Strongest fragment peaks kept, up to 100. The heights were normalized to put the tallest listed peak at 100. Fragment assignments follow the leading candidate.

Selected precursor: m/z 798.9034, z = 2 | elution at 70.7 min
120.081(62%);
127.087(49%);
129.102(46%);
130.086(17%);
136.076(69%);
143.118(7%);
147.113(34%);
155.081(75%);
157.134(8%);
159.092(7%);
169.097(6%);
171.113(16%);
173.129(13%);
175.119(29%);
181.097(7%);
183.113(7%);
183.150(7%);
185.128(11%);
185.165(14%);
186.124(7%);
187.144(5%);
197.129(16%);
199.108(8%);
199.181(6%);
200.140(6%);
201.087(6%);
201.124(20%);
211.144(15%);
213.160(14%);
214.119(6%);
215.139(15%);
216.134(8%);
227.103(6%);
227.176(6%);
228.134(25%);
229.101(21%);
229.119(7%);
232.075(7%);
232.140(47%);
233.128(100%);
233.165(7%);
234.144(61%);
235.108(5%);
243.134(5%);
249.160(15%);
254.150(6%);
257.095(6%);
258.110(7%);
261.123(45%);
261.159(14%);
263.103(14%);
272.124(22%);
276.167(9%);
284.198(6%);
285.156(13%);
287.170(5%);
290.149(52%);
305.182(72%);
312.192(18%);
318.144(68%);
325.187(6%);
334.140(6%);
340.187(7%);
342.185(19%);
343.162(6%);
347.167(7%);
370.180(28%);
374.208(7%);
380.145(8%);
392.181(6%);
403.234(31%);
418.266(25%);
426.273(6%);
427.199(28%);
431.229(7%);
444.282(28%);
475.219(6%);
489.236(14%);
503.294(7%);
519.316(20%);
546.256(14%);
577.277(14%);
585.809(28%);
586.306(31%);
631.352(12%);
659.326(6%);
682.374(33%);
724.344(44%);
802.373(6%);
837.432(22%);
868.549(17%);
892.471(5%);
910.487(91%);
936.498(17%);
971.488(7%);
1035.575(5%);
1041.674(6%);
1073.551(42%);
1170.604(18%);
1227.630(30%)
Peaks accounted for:
* 147.113 = y1 +K
* 234.144 = y2 +S
* 305.182 = y3 +A
* 418.266 = y4 +I
* 519.316 = y5 +T
* 682.374 = y6 +Y
* 910.487 = y8 +LD
* 1073.551 = y9 +Y
* 1170.604 = y10 +P
* 585.809 = y10²⁺
* 1227.630 = y11 +G
* 257.095 = b2 +C(+39.99)L
* 370.180 = b3 +I
* 427.199 = b4 +G
* 129.102 = y1-H2O
* 130.086 = y1-NH3
* 216.134 = y2-H2O
* 287.170 = y3-H2O
* 892.471 = y8-H2O
* 229.101 = a2
* 342.185 = a3
* 284.198 = int LIG
* 318.144 = int GPY
* 374.208 = int PYL
* 380.145 = int DYT
* 392.181 = int YLD
* 431.229 = int IGPY
* 489.236 = int PYLD
* 136.076 = immonium Y
* 586.306 = y10²⁺ isotope
ID: C(+39.99)LIGPYLDYTIASK
Conf.: likely, 75%
Also possible: none found

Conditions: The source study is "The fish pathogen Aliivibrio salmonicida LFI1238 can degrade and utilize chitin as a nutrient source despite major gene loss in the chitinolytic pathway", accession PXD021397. The sample analysed here came from Aliivibrio salmonicida LFI1238. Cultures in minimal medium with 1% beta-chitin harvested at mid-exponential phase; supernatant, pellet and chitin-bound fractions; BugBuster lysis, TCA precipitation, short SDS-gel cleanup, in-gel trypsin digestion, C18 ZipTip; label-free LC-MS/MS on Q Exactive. Enzymatic digestion was performed using trypsin. Precursors were fragmented using HCD; instrument: Q Exactive.